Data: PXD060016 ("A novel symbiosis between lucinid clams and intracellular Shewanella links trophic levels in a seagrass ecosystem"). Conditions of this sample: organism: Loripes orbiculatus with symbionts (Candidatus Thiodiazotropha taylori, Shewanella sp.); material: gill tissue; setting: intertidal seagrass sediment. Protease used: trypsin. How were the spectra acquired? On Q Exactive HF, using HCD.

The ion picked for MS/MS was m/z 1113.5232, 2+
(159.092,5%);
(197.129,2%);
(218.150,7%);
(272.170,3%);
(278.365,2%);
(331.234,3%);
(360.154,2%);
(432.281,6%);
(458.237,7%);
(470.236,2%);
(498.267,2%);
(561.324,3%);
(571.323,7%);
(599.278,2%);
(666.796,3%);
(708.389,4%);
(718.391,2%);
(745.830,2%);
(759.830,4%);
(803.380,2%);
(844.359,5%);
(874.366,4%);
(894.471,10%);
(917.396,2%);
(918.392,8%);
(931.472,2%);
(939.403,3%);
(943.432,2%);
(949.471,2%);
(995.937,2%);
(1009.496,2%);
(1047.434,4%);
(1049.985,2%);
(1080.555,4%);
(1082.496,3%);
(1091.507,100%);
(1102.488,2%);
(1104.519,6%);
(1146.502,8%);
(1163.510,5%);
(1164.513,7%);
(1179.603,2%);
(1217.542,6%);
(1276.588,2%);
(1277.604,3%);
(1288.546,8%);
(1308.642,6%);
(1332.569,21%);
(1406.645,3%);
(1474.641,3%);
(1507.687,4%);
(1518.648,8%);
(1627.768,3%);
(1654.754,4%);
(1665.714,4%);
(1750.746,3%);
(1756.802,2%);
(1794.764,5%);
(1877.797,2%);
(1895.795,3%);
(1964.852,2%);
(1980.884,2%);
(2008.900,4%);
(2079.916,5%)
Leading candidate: (+26)-TARDEGFDEVADWFETLAK
Confidence: 65%
Precursor neutral mass: 2225.032 Da
Ion assignments: 218.150: y2 | 331.234: y3 | 432.281: y4 | 561.324: y5 | 708.389: y6 | 894.471: y7 | 1009.496: y8 | 1179.603: y10 | 1308.642: y11 | 1627.768: y14 | 1756.802: y15 | 1049.985: y18(2+) | 470.236: b4 | 599.278: b5 | 803.380: b7 | 918.392: b8 | 1047.434: b9 | 1146.502: b10 | 1217.542: b11 | 1332.569: b12 | 666.796: b12(2+) | 1518.648: b13 | 759.830: b13(2+) | 1665.714: b14 | 1794.764: b15 | 1895.795: b16 | 2008.900: b17 | 2079.916: b18 | 1406.645: y12-NH3 | 1877.797: b16-H2O | 939.403: b16-H2O(2+) | 995.937: b17-H2O(2+) | 1980.884: a17 | 1104.519: precursor-H2O(2+) | 159.092: immonium W